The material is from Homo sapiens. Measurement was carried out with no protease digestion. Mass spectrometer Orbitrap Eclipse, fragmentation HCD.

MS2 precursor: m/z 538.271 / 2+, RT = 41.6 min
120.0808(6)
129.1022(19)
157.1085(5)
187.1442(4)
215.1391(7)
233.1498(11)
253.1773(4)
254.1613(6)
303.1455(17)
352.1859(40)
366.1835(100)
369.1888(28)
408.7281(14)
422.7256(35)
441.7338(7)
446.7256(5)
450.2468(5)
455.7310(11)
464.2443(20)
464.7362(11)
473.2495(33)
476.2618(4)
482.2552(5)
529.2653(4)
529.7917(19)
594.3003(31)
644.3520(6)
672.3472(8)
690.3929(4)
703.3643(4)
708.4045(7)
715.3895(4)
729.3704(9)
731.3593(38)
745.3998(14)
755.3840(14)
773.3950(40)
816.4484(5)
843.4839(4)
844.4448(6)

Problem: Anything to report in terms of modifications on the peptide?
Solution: No modifications to list.

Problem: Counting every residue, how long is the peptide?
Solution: 9 amino acid residues.

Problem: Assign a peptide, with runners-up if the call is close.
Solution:
#1 RPSPSFTHF	almost certain, 99%

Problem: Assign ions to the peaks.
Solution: {"773.40": "b7", "303.15": "y2", "755.38": "b7-H2O", "745.40": "a7", "455.73": "b8 2+", "672.35": "b6", "254.16": "b2", "120.08": "imm(F)", "644.35": "a6", "446.73": "b8-H2O 2+", "529.27": "prec-H2O 2+"}

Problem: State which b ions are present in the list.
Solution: b2, b6, b7 and b8.

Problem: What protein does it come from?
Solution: Prostaglandin G/H synthase 1 (PTGS1, P23219), residues 82 to 90.

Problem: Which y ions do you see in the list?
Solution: y2.